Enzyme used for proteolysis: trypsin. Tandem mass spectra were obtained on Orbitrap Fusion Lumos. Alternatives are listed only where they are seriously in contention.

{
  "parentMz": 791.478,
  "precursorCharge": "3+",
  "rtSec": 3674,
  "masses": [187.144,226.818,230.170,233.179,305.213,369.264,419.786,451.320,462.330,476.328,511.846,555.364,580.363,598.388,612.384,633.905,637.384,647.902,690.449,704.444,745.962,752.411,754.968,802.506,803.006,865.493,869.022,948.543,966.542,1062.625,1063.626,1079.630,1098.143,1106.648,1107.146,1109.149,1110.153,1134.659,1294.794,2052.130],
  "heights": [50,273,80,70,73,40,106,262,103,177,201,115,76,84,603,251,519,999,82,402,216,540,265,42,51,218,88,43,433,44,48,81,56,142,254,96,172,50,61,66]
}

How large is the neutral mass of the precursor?
That works out to 2371.412 Da: (m/z − 1.00728) × 3.

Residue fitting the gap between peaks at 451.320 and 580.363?
That is a gap of 129.043, so it matches glutamate (E) (residue mass 129.043).

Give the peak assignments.
451.320,y_1 +K(tmtpro)
580.363,y_2 +E
637.384,y_3 +G
369.264,b_1^2 +(tmtpro)-K(tmtpro)
419.786,b_2^2 +T
476.328,b_3^2 +I
511.846,b_4^2 +A
555.364,b_5^2 +S
612.384,b_6^2 +N
1294.794,b_7 +A
647.902,b_7^2
704.444,b_8^2 +I
754.968,b_9^2 +T
745.962,b_9-H2O^2
802.506,b_10-H2O^2
305.213,cleaved tag
803.006,b_10-H2O^2+i

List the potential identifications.
(tmtpro)-K(tmtpro)TIASNAITINGEK(tmtpro)
Assignment confidence: 0.99
Other contenders: none

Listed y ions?
y1, y2 and y3.